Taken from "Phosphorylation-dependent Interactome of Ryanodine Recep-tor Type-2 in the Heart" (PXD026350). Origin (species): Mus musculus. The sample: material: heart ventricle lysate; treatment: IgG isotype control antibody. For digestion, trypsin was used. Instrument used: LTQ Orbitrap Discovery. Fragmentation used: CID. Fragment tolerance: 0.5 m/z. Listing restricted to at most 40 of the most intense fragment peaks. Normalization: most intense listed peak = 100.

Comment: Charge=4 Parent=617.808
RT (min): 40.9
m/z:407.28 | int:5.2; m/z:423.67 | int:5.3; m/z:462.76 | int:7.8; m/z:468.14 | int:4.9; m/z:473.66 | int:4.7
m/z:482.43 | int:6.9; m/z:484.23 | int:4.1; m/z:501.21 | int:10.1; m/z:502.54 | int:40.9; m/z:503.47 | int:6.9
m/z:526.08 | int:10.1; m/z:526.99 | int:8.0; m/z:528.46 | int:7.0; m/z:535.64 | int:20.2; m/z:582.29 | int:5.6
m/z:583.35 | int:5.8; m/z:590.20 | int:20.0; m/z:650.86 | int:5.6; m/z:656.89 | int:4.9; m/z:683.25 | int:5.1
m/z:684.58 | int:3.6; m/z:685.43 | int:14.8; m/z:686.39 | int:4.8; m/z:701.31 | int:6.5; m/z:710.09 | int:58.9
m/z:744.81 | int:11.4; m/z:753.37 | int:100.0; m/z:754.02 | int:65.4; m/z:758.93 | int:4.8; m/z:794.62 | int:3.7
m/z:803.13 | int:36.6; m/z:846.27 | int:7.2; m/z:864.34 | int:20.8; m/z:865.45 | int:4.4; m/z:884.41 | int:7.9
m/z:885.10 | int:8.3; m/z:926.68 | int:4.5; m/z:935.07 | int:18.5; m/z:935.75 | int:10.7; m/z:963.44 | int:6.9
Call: ASENVVTYVSWYQQKPEQSPK
Estimated probability: 90%
Modified residues: none | Calculated monoisotopic mass: 2467.2020 Da | Intensity explained: 69% | Bond coverage: 8 of 20 | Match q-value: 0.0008 | Protein's organism: Mus musculus
Fragment matches:
  407.28 y7^2+
  484.23 b5-NH3
  501.21 b5
  502.54 y12^3+
  526.08 b10^2+
  535.64 y13^3+ or y9^2+
  582.29 b6-H2O
  590.20 y14^3+
  685.43 y6
  686.39 y6 M+1
  701.31 b7
  710.09 y11^2+
  744.81 y12-NH3^2+ or y12-H2O^2+
  753.37 y12^2+
  803.13 y13^2+
  864.34 b8
  865.45 b8 M+1
  884.41 y14^2+
  935.07 y15^2+
  963.44 b9